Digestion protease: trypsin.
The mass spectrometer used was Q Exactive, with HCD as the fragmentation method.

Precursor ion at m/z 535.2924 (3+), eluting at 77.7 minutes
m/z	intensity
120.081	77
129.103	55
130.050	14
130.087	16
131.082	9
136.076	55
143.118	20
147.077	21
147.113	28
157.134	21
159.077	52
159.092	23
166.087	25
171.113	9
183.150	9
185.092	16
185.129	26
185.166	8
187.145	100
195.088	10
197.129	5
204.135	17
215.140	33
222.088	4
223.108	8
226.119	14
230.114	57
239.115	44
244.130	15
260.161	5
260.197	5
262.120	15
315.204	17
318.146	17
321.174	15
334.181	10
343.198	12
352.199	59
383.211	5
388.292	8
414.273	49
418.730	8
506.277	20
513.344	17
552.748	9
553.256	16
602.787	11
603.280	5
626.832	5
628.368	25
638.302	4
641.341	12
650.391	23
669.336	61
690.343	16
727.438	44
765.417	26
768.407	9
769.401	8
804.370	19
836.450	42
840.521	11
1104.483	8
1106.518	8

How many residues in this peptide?
14 residues.

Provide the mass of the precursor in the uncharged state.
It is 1602.855 Da, since (m/z − 1.00728) × 3 gives that value.

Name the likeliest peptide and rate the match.
THLPGYVADFDKIK
Conf.: 0.99

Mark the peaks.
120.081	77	imm F
129.103	55	y1-H2O
130.050	14	n/a
130.087	16	y1-NH3
131.082	9	n/a
136.076	55	imm Y
143.118	20	n/a
147.077	21	n/a
147.113	28	y1
157.134	21	n/a
159.077	52	n/a
159.092	23	n/a
166.087	25	n/a
171.113	9	n/a
183.150	9	n/a
185.092	16	n/a
185.129	26	n/a
185.166	8	n/a
187.145	100	n/a
195.088	10	n/a
197.129	5	n/a
204.135	17	n/a
215.140	33	n/a
222.088	4	n/a
223.108	8	n/a
226.119	14	n/a
230.114	57	n/a
239.115	44	b2
244.130	15	n/a
260.161	5	n/a
260.197	5	y2
262.120	15	n/a
315.204	17	n/a
318.146	17	int(PGY)
321.174	15	n/a
334.181	10	n/a
343.198	12	n/a
352.199	59	b3
383.211	5	y6++
388.292	8	y3
414.273	49	n/a
418.730	8	y7++
506.277	20	b5
513.344	17	n/a
552.748	9	n/a
553.256	16	n/a
602.787	11	n/a
603.280	5	int(PGYVAD)
626.832	5	y11++
628.368	25	n/a
638.302	4	n/a
641.341	12	a6
650.391	23	y5
669.336	61	b6
690.343	16	n/a
727.438	44	n/a
765.417	26	y6
768.407	9	b7
769.401	8	n/a
804.370	19	n/a
836.450	42	y7
840.521	11	n/a
1104.483	8	n/a
1106.518	8	n/a

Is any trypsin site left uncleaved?
The enzyme failed to cut after K12, giving a count of 1.

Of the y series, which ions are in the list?
y1, y2, y3, y5, y6, y7 and y11.

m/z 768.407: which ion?
At m/z 768.407: b7, corresponding to the first 7 residues (THLPGYV), charge 1+.

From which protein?
Peroxiredoxin-5 (NEMVEDRAFT_v1g211830, A7SG98), residues 50 to 63.